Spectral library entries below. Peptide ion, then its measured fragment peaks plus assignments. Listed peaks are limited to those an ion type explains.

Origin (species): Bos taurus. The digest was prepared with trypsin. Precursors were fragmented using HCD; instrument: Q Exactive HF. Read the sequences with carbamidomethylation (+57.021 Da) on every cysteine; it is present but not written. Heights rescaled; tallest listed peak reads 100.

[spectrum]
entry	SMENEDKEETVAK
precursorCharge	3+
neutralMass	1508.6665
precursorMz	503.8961
#Peak m/z,Rel. Int.,assignment
147.11,44,y1
191.09,100,a2
200.14,8,y2-H2O
201.12,8,y2-NH3
218.15,39,y2
219.08,23,b2
317.22,8,y3
402.72,5,y7²⁺
418.27,14,y4
515.76,10,y9-H2O²⁺
547.31,10,y5
581.78,14,y10²⁺
637.30,21,y11-H2O²⁺
646.30,25,y11²⁺
658.34,5,y6-H2O
676.36,17,y6
711.83,8,y12²⁺
804.44,8,y7
919.47,9,y8
Probability correct: 99%